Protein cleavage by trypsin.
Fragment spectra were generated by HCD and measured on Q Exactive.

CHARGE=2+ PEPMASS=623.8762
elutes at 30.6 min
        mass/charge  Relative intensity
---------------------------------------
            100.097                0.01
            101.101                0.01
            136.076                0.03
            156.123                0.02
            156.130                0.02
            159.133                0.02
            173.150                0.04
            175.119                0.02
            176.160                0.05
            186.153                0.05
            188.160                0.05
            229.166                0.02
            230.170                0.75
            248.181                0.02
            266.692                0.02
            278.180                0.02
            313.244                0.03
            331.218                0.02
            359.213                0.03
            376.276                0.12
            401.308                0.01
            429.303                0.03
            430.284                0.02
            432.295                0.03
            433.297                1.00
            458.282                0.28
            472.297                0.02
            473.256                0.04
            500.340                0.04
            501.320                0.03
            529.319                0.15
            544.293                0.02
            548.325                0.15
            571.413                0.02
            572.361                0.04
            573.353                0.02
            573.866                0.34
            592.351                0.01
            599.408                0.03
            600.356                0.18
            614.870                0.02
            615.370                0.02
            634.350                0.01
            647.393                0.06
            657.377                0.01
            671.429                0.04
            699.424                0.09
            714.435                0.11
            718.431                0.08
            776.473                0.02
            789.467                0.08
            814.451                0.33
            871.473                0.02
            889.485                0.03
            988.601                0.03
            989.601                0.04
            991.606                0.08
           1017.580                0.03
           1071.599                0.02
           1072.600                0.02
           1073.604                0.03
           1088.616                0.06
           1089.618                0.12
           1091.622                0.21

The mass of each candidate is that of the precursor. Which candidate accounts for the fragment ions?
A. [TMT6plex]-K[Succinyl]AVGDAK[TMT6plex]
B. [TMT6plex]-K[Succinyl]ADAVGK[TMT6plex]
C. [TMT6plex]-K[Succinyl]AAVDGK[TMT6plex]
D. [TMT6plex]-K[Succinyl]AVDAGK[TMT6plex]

C ([TMT6plex]-K[Succinyl]AAVDGK[TMT6plex]).

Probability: 0.90
Explained peaks:
mz,ion
433.297,y2
230.170,whole tag
814.451,b5
458.282,b1
600.356,b3
529.319,b2
548.325,y3
376.276,y1
699.424,b4
789.467,y6
718.431,y5
647.393,y4
572.361,a3
671.429,a4
501.320,a2
615.370,precursor-H2O 2+ 13C
614.870,precursor-H2O 2+
430.284,a1
871.473,b6